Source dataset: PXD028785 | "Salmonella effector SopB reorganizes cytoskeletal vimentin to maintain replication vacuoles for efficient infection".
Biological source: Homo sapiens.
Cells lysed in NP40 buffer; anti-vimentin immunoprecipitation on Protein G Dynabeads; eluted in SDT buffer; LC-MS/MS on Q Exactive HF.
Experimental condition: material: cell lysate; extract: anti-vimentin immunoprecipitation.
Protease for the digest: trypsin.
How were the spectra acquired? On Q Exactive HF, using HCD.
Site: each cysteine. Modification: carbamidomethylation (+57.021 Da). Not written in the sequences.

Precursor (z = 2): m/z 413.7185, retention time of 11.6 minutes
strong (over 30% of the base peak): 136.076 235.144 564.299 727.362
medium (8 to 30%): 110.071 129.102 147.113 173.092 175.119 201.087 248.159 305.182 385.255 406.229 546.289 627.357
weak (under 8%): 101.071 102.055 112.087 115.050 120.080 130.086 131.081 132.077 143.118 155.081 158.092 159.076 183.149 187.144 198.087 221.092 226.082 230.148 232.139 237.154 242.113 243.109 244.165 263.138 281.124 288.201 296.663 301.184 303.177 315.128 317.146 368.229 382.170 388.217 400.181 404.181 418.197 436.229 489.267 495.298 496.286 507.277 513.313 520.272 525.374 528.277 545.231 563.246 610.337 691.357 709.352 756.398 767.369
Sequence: VYGTTGTK, 99%
Theoretical neutral mass: 825.4232 Da; Matched intensity: 63%; Bonds covered: 7 of 7; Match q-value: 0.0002; Neutral mass: 825.422 Da; Stretches of unproven order: none
Interpreted peaks: {"147.11": "y1+", "248.16": "y2+", "305.18": "y3+", "406.23": "y4+", "507.28": "y5+", "564.30": "y6+", "727.36": "y7+", "263.14": "b2+", "129.10": "y1-H2O+", "130.09": "y1-NH3+", "230.15": "y2-H2O+", "388.22": "y4-H2O+", "489.27": "y5-H2O+", "546.29": "y6-H2O+", "709.35": "y7-H2O+", "235.14": "a2+", "131.08": "int(GT-CO)", "159.08": "int(GT)", "221.09": "int(YG)", "317.15": "int(GTTG)", "136.08": "Imm-Y"}